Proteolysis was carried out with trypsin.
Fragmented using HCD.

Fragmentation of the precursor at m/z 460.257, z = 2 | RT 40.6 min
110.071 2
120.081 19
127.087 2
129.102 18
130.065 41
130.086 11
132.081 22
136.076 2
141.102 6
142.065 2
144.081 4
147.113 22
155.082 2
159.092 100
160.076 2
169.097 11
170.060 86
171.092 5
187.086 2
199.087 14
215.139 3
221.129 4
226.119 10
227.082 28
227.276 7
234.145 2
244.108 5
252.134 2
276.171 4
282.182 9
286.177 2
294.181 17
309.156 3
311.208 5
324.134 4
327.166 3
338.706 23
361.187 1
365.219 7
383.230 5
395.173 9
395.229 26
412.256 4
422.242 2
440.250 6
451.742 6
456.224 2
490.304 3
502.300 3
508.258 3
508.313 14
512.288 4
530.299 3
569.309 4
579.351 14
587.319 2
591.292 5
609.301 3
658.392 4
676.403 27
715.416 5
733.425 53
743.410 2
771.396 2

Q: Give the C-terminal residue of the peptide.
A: Lysine, written K.

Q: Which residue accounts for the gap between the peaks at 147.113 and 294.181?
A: Difference 147.068, in line with phenylalanine (F) (residue mass 147.068).

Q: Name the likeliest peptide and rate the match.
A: WGPALTFK
Confidence: 99%

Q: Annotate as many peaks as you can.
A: 120.081: imm. F | 127.087: GP-CO internal | 129.102: y1-H2O | 130.086: y1-NH3 | 141.102: PA-CO internal | 147.113: y1 | 155.082: GP internal | 159.092: imm. W | 169.097: PA internal | 215.139: LT internal | 226.119: GPA internal | 244.108: b2 | 276.171: y2-H2O | 282.182: PAL internal | 286.177: ALT internal | 294.181: y2 | 338.706: y6²⁺ | 383.230: PALT internal | 395.229: y3 | 451.742: p-NH3²⁺ | 490.304: y4-H2O | 508.313: y4 | 530.299: PALTF internal | 579.351: y5 | 658.392: y6-H2O | 676.403: y6 | 715.416: y7-H2O | 733.425: y7

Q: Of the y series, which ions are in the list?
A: y1, y2, y3, y4, y5, y6 and y7.

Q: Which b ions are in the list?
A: b2.

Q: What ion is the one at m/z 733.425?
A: The ion y7 accounts for m/z 733.425: the last 7 residues (GPALTFK), charge 1+.